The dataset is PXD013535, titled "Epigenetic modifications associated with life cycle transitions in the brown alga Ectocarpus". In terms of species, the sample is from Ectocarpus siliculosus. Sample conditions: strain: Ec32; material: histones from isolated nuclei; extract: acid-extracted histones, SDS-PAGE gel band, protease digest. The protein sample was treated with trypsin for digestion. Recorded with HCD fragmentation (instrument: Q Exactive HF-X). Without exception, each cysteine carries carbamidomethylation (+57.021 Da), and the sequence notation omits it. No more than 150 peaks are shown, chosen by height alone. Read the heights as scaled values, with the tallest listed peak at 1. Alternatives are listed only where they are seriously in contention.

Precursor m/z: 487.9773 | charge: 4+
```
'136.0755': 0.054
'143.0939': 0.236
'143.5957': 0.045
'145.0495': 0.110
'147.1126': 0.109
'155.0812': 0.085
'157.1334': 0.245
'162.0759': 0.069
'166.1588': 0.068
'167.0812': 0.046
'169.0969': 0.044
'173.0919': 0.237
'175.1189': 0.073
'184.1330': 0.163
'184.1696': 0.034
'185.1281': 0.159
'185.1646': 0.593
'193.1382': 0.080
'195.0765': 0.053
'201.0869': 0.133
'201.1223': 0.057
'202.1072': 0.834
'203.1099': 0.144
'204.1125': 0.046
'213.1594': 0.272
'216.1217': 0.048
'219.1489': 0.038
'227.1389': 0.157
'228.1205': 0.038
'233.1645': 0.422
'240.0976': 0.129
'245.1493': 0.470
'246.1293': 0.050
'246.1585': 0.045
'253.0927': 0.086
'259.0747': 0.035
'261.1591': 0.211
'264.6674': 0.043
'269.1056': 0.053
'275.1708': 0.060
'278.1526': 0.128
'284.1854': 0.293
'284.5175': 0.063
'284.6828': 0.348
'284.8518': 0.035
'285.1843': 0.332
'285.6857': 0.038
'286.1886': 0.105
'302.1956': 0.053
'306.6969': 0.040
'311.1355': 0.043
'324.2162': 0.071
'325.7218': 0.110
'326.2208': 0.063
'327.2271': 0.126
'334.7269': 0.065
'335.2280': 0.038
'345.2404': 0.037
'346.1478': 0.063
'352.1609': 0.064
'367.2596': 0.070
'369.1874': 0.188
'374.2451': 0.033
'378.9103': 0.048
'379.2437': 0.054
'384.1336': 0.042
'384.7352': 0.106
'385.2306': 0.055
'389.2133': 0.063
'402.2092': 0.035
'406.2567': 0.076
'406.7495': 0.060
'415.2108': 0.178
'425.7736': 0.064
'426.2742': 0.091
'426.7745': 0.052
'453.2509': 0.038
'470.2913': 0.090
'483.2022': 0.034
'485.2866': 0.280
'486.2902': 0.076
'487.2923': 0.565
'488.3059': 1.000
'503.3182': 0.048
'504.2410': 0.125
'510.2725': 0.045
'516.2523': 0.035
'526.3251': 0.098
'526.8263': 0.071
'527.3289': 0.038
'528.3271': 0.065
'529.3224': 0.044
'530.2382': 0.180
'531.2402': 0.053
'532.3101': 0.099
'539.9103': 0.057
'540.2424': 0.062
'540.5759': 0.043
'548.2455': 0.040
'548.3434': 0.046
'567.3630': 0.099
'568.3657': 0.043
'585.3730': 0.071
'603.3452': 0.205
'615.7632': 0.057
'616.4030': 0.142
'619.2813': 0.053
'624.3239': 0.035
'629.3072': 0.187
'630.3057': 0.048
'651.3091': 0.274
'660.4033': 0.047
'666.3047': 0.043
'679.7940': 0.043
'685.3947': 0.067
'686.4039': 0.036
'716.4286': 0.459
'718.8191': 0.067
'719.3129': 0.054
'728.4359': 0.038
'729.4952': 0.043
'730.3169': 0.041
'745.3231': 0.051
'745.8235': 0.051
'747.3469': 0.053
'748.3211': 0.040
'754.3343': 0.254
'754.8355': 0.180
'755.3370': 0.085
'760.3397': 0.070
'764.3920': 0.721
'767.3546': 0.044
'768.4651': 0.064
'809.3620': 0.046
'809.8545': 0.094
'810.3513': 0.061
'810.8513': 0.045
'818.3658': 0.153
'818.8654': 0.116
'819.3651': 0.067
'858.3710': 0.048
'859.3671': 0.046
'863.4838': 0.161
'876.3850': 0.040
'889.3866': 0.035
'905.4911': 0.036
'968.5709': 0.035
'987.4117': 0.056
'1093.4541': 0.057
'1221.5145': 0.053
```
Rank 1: LAEQAERFDEMVDHMK (prob. 99%)
Mods: none
Monoisotopic mass: 1947.8819 Da
Precursor mass error: -0.9 ppm
Intensity explained: 15%
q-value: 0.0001
Fragment ions:
mz,ion
147.11,y1
157.13,a2
185.13,b2
278.15,y2
415.21,y3
530.24,y4
531.24,y4 iso1
629.31,y5
630.31,y5 iso1
718.82,y11^2
745.32,y12-18^2
745.82,y12-17^2
754.33,y12^2
754.84,y12^2 iso1
755.34,y12^2 iso2
760.34,y6
809.36,y13-18^2
809.85,y13-17^2
810.35,y13-17^2 iso1
810.85,y13-17^2 iso2
818.37,y13^2
818.87,y13^2 iso1
819.37,y13^2 iso2
889.39,y7
Another precursor seems to contribute: LVLFDNAGK, 2+, precursor 488.78. Ions: b2 213.16, y3 275.17, y4 389.21, y5 504.24, y6 651.31, y7 764.39